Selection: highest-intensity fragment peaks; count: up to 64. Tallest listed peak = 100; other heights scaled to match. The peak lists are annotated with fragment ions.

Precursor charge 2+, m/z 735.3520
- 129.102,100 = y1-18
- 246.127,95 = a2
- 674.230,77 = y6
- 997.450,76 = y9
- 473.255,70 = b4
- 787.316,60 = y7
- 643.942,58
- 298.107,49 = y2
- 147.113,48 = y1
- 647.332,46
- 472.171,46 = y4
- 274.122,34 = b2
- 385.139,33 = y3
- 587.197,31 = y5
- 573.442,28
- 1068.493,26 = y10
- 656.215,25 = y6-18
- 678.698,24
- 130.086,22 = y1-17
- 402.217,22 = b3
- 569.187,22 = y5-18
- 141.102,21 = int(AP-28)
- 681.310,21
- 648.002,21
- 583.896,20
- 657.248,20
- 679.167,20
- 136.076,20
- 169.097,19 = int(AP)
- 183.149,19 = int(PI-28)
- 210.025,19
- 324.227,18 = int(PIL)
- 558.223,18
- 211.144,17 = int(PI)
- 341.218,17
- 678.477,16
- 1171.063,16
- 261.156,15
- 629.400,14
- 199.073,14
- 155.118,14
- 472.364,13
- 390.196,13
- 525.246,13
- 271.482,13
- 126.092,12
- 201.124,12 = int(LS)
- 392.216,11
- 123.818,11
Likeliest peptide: C(cam)LKAPILSDSSC(triox)K [probable]
Cleavages seen: 10 of 12
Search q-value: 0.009
Taxon: Bos taurus
Precursor neutral mass: 1468.689 Da
Residues whose order the peaks leave open: C1-L2, P5-I6

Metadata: The sample was prepared from Homo sapiens. Experimental condition: strain: HEK293T; material: cell lysate pulldown; extract: neutravidin affinity pulldown. Digest: trypsin. Instrument of acquisition: Orbitrap Exploris 480. Fragments with a clear isotope pattern were recalculated as singly charged ions.